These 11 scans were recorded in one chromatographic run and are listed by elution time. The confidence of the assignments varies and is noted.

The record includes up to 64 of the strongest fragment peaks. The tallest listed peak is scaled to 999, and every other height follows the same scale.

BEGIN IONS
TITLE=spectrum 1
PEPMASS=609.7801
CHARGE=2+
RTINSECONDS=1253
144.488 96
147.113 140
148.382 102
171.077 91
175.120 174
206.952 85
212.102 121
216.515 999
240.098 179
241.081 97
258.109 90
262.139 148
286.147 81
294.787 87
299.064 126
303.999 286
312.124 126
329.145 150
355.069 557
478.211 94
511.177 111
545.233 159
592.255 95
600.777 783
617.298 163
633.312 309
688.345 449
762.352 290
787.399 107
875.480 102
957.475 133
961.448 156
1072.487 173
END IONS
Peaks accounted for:
175.120	y1
240.098	b2-H2O
241.081	b2-NH3
258.109	b2
312.124	b3-NH3
329.145	b3
600.777	parent-H2O++
633.312	y5
762.352	y6
961.448	y8
1072.487	y9-H2O
Peptide call: QEAQEAC[Carbamidomethyl]NLR
Match confidence: high
Monoisotopic mass: 1217.5459 Da; Bonds covered: 5 of 9; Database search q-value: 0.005; Protein's organism: Bos taurus

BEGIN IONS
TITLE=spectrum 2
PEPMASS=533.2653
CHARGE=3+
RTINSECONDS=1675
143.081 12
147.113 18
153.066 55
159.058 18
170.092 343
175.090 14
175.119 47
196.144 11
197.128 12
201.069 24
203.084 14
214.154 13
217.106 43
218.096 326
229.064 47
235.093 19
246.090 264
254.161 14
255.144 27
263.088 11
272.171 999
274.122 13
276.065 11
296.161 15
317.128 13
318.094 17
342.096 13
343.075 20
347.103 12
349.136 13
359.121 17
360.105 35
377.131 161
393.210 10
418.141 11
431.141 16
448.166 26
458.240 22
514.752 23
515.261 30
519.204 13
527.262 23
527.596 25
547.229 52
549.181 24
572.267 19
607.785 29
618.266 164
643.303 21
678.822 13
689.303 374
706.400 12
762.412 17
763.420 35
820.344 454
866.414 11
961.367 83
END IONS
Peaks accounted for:
147.113	y1
214.154	a2
296.161	b3-NH3
393.210	y7++
514.752	y10++
527.262	parent-H2O+++
527.596	parent-H2O+++ 13C
572.267	y11++
607.785	y12++
643.303	y13++
678.822	y14++
Peptide call: QLAAADGGEHVVSSEK
Match confidence: fairly high
Monoisotopic mass: 1596.7744 Da; Bonds covered: 7 of 15; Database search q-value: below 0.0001; Protein's organism: Bos taurus
Probably mixed in: NMMAAC[Carbamidomethyl]DPR, charge 2, m/z 533.22; its peaks: y1 175.119, b2 246.090, y2 272.171, b3 377.131, b4 448.166, b5 519.204, y4 547.229, y5 618.266, y6 689.303, y7 820.344

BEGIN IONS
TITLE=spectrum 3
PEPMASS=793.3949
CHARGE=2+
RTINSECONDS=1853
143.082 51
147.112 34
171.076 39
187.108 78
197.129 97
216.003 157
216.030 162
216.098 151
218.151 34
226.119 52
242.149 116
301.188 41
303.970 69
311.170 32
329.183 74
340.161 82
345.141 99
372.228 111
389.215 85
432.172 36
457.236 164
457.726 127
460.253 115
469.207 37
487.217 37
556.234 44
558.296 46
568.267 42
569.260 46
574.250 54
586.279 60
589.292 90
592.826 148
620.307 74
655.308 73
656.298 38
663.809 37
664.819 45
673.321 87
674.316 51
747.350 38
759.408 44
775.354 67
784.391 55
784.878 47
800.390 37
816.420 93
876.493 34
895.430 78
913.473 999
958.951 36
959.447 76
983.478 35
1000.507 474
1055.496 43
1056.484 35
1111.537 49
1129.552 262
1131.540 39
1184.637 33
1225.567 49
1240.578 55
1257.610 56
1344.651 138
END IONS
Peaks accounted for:
143.082	b2
147.112	y1
187.108	int VS
216.098	int SQ
218.151	y2
242.149	b3
301.188	a4
311.170	b4-H2O
329.183	b4
345.141	int SQE
389.215	y4
432.172	int SQES
457.236	b5
460.253	y5
568.267	b6-H2O
569.260	b6-NH3
586.279	b6
589.292	y6
620.307	y13-H2O++
655.308	b7-H2O
656.298	b7-NH3
663.809	y14-H2O++
673.321	b7
759.408	y8
784.391	parent-H2O++
784.878	parent-NH3++
816.420	y9
913.473	y10
983.478	y11-NH3
1000.507	y11
1111.537	y12-H2O
1129.552	y12
1240.578	y13-NH3
1257.610	y13
1344.651	y14
Peptide call: AAVSQESPGGLEAGNAK
Match confidence: high
Monoisotopic mass: 1584.7744 Da; Bonds covered: 13 of 16; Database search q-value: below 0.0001; Protein's organism: Bos taurus

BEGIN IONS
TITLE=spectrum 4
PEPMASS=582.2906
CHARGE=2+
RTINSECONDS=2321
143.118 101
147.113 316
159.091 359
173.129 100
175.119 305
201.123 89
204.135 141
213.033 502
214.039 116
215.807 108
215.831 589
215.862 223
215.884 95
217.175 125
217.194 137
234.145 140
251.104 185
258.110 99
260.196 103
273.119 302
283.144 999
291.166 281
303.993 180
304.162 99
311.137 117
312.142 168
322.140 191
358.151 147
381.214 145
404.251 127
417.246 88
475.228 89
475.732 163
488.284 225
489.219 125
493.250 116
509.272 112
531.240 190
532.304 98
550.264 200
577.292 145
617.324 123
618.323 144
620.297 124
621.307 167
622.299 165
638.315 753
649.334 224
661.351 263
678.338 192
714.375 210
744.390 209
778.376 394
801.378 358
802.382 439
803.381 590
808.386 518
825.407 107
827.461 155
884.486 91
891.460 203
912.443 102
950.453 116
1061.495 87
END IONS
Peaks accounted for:
175.119	y1
273.119	b3
550.264	y4
649.334	y5
714.375	y6-CH4SO
778.376	y6
827.461	y7-CH4SO
891.460	y7
Peptide call: SGQIEVIM[Oxidation]DR
Match confidence: fairly high
Monoisotopic mass: 1162.5652 Da; Bonds covered: 5 of 9; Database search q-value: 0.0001; Protein's organism: Bos taurus
Probably mixed in: NGWM[Oxidation]EQISGK, charge 2, m/z 583.27; its peaks: y1 147.113, y2 204.135, y3 291.166, b3 358.151, y4 404.251, y6 661.351, y7 808.386

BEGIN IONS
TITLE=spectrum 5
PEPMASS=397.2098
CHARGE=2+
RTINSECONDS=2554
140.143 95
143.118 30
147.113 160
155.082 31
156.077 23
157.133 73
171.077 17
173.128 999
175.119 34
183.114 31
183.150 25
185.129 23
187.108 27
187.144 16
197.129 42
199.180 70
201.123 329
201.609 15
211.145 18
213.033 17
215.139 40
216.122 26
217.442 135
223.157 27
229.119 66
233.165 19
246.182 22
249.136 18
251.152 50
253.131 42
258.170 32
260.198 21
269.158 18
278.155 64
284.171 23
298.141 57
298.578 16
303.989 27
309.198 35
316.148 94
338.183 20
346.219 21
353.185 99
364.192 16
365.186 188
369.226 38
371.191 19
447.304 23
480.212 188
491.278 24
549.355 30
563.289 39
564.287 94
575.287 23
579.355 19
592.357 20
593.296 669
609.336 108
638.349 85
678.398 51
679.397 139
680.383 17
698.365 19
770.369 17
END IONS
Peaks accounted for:
147.113	y1
173.128	a2
183.114	b2-H2O
201.123	b2
229.119	int ID
278.155	y2
298.141	int IDS-H2O
316.148	int IDS
365.186	y3
480.212	y4
575.287	y5-H2O
593.296	y5
Peptide call: SIIDSMK
Match confidence: medium

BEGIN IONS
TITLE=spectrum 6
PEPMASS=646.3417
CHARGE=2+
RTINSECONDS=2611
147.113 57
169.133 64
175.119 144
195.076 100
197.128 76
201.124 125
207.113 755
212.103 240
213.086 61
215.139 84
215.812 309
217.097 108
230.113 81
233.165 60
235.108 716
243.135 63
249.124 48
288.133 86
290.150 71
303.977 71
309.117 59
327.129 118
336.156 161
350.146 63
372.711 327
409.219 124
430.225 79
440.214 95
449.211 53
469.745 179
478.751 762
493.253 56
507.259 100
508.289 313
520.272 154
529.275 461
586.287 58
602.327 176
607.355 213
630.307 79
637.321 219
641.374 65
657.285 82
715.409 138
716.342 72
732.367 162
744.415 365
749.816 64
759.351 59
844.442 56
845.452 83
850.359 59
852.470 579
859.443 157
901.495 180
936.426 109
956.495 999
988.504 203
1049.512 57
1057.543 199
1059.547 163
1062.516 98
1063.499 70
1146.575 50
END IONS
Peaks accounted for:
175.119	y1
195.076	b2-NH3
212.103	b2
309.117	b3-H2O
327.129	b3
440.214	b4
641.374	y6
852.470	y8
Peptide call: NPDIPNPAVAQR
Match confidence: fairly high
Monoisotopic mass: 1290.6680 Da; Bonds covered: 5 of 11; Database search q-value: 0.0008; Protein's organism: Bos taurus
Probably mixed in: FSASGELGNGNIK, charge 2, m/z 647.33; its peaks: y1 147.113, b2 235.108, y6 602.327, y7 715.409, y10 988.504, y11 1059.547, y12 1146.575

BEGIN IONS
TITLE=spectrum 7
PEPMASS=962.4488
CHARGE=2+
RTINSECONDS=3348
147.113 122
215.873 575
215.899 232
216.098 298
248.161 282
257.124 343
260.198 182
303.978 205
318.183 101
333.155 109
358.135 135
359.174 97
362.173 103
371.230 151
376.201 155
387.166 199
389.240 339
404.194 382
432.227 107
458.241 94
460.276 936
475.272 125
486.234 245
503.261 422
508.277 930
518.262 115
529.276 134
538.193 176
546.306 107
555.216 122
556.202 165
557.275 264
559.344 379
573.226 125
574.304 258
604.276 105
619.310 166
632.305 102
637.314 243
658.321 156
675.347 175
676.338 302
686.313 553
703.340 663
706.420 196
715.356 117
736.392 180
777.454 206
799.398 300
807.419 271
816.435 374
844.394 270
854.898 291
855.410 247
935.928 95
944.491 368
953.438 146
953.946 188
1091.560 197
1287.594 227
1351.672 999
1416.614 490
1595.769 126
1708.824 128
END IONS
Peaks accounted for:
147.113	y1
216.098	b2
248.161	y2
358.135	int NGGE
362.173	int PYT
387.166	b4
508.277	y4
555.216	b6-H2O
556.202	b6-NH3
573.226	b6
619.310	y5-H2O
637.314	y5
676.338	y11++
715.356	int PYFHAV
736.392	y6
807.419	y7
854.898	y15++
944.491	y8
953.438	parent-H2O++
953.946	parent-NH3++
1091.560	y9
1287.594	b12
1351.672	y11
1416.614	b13
1708.824	y15
Peptide call: SQNGGEPYFHAVEPYTK
Match confidence: high
Monoisotopic mass: 1922.8799 Da; Bonds covered: 11 of 16; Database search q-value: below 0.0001; Protein's organism: Bos taurus

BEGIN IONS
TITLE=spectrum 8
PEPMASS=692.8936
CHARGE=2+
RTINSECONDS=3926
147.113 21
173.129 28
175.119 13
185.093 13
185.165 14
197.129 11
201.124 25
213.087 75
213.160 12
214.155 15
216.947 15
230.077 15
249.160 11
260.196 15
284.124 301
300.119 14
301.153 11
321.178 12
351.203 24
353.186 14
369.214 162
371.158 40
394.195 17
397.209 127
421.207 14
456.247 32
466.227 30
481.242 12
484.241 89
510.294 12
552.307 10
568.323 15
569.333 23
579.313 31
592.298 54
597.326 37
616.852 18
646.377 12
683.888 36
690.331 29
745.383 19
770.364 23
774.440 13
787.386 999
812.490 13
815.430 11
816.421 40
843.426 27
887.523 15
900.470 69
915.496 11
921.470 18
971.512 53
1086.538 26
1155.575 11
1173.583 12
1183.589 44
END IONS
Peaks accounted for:
147.113	y1
214.155	a2
260.196	y2
353.186	b3-NH3
481.242	b4-NH3
646.377	y6
683.888	parent-H2O++
774.440	y7
887.523	y8
Peptide call: QLQQLQTLGDIK
Match confidence: fairly high
Monoisotopic mass: 1383.7722 Da; Bonds covered: 5 of 11; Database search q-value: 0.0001; Protein's organism: Bos taurus

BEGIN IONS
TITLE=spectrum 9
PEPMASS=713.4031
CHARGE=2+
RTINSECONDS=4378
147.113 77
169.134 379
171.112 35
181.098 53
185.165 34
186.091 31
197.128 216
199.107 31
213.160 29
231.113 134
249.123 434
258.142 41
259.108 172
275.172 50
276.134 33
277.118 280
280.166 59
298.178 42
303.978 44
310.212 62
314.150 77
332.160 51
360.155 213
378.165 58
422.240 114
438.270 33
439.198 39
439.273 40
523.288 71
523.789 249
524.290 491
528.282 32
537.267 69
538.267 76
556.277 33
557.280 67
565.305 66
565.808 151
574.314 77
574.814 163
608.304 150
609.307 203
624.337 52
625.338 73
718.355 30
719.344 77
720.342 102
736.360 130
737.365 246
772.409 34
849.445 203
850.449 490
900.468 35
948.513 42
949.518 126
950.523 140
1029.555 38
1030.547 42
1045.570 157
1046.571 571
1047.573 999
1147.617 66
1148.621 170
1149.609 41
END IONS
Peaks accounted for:
147.113	y1
186.091	b2
524.290	b5
608.304	b6-NH3
625.338	b6
772.409	b7
1029.555	b9
Peptide call: NAPQITFTRIHK
Match confidence: fairly high
Monoisotopic mass: 1424.7888 Da; Bonds covered: 6 of 11; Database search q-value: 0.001; Protein's organism: Bos taurus

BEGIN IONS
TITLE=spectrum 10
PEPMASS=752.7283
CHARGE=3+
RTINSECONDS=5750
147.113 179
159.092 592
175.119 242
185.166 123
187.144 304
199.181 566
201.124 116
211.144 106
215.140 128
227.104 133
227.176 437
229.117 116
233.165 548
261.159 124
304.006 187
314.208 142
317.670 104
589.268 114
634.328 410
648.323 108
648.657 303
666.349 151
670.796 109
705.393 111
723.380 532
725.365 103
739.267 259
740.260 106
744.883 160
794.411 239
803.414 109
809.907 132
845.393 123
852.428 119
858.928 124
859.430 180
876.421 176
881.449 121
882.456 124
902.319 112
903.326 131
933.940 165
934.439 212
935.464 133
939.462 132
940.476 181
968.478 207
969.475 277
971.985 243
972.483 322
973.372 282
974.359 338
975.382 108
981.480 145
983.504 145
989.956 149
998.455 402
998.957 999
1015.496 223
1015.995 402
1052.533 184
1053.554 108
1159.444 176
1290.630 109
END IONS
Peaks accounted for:
147.113	y1
199.181	a2
227.176	b2
314.208	b3
648.323	y17+++
705.393	y6
744.883	y13++
858.928	y15++
859.430	y15++ 13C
939.462	y8
968.478	b9
971.985	y17++
972.483	y17++ 13C
983.504	y18-CH4SO++
1015.496	y18++
1015.995	y18++ 13C
1052.533	y9
Peptide call: LLSPEVEAEHVLM[Oxidation]SPNSFIK
Match confidence: fairly high
Monoisotopic mass: 2255.1508 Da; Bonds covered: 9 of 19; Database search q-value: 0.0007; Protein's organism: Bos taurus

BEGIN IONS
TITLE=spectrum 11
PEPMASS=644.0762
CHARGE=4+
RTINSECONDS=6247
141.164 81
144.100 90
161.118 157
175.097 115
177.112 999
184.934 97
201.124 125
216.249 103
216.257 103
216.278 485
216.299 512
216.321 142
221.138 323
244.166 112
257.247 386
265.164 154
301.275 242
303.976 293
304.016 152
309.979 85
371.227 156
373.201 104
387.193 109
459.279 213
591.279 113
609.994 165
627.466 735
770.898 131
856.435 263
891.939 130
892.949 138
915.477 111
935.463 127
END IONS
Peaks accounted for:
591.279	b5
770.898	y13++
856.435	y15++
891.939	y16++
915.477	y8
935.463	y17++
Peptide call: QGLYELSAGNFELHVAQGDHFIK
Match confidence: fairly high
Monoisotopic mass: 2572.2710 Da; Bonds covered: 6 of 22; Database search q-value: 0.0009; Protein's organism: Bos taurus

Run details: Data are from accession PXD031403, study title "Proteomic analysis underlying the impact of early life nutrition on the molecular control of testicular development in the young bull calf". Source species: Bos taurus. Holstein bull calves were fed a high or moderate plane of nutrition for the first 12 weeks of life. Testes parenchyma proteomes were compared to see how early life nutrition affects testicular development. Sample details: material: testes parenchyma. Peptides were generated by digestion with trypsin. Spectra from Q Exactive, fragmentation method HCD.